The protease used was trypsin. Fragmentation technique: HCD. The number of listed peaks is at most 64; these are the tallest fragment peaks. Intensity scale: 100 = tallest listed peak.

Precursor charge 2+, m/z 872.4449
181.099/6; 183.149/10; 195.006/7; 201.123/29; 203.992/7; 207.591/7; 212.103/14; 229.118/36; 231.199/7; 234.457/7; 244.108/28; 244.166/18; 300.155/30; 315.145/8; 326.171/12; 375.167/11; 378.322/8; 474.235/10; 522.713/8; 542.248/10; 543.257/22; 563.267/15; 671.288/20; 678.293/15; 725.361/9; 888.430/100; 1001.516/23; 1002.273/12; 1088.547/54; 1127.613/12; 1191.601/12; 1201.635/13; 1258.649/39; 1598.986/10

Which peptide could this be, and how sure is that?
DLAWGISLPLDSEEAK
Estimated confidence: 99%

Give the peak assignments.
mz,ion
888.430,y8
1088.547,y10
1258.649,y12
229.118,b2
300.155,b3
201.123,a2
244.108,int. WG
1001.516,y9
543.257,b5
671.288,int. PLDSEE
678.293,y6
563.267,y5
1201.635,y11
326.171,int. PLD
542.248,int. PLDSE
725.361,b7-H2O
315.145,int. AWG

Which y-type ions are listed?
y5, y6, y8, y9, y10, y11 and y12.

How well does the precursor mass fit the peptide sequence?
The m/z calculates to 872.4436, so the error is +1.5 ppm.

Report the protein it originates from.
Methionine--tRNA ligase (metG, P59077), residues 238 to 253.

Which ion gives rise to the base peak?
Identity of m/z 888.430: y8 - the last 8 residues (PLDSEEAK), charge 1+.